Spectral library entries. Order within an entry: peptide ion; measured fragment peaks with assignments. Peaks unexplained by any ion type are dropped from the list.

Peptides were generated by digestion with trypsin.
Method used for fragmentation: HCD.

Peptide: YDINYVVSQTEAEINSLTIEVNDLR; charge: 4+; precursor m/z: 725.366
-----
201.088 / 13 "internal EA"
215.139 / 22 "internal LT"
216.099 / 13 "internal SQ"
228.135 / 10 "internal IN"
243.134 / 13 "internal EI"
271.179 / 9 "y2-NH3"
278.115 / 12 "internal NY"
279.097 / 20 "b2"
288.204 / 60 "y2"
343.164 / 9 "internal DIN"
377.182 / 23 "internal NYV"
506.227 / 24 "b4"
517.275 / 27 "y4"
616.345 / 58 "y5"
669.288 / 35 "b5"
745.382 / 94 "y6"
768.367 / 15 "b6"
858.463 / 63 "y7"
867.414 / 14 "b7"
959.516 / 100 "y8"
1273.684 / 20 "y11"
-----
Posterior probability: 0.99